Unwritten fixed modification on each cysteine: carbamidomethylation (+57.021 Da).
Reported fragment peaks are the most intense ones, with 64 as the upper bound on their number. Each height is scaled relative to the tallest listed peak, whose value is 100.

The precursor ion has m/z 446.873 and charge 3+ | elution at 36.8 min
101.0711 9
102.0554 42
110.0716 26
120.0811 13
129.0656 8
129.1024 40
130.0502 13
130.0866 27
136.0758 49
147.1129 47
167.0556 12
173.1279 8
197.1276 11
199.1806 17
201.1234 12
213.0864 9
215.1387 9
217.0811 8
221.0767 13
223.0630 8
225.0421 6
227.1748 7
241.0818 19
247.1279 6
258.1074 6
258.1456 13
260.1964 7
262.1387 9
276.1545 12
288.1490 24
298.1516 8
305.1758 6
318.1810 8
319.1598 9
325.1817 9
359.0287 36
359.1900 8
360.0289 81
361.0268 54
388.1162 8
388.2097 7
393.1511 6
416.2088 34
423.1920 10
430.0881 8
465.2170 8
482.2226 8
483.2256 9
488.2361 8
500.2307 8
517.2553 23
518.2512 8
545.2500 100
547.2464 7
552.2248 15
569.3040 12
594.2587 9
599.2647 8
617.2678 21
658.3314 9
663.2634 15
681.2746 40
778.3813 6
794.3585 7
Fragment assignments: y1 at 147.11 | y2 at 276.15 | y3 at 423.19 | y4 at 552.22 | y5 at 681.27 | y6 at 794.36 | b2 at 288.15 | b3 at 416.21 | b4 at 545.25 | b5 at 658.33 | y1-H2O at 129.10 | y1-NH3 at 130.09 | y2-H2O at 258.15 | y3-CH4SO at 359.19 | y4-CH4SO at 488.24 | y5-H2O at 663.26 | a3 at 388.21 | a4 at 517.26 | internal QEIE at 500.23 | imm. Q at 101.07 | imm. E at 102.06
Best candidate: RMQEIEEM(ox)EK
Confidence in the match: firm
Modifications: oxidation on M8
Molecular formula: C53H91N15O21S2
Matched intensity: 45%
Species: Homo sapiens
Neutral mass: 1337.597 Da
Order not shown by the fragments: R1-M2

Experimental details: The sample comes from Homo sapiens. Conditions of this sample: material: colorectal tissue, microdissected cells (FFPE); clinical group: adenoma. Digestion: trypsin. Precursors were fragmented using HCD.